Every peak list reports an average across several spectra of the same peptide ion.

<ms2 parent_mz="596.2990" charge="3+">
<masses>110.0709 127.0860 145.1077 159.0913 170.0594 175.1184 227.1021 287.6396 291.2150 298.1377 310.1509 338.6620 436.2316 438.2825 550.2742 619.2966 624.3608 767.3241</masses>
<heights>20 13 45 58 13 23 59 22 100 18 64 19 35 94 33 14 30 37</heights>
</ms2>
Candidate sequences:
* (+144.10)-YGANC(+57.02)GPEAVWFK(+144.10) (high, 99%)
Mods: an iTRAQ 4-plex tag on the N-terminus, carbamidomethylation on C5 and an iTRAQ 4-plex tag on K13
Molecular formula: C77[13C]6H119N19[15N]2O21S
Calculated monoisotopic mass: 1785.8752 Da
Explained intensity: 73%
Cleavages seen: 6 of 12
Source protein: Chlorophyll a-b binding protein CP26, chloroplastic (LHCB5, Q9XF89)
Species: Arabidopsis thaliana
Order taken from the database: Y1-A3, C5-G6, P7-V10
Fragment ions: whole tag (145.1077) | immonium W (159.0913) | internal PE (227.1021) | y1 (291.2150) | internal PEA (298.1377) | b3 (436.2316) | y2 (438.2825) | b4 (550.2742) | y3 (624.3608) | b6 (767.3241)

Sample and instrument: The sample was sourced from Arabidopsis thaliana. Ion dissociation was performed by HCD.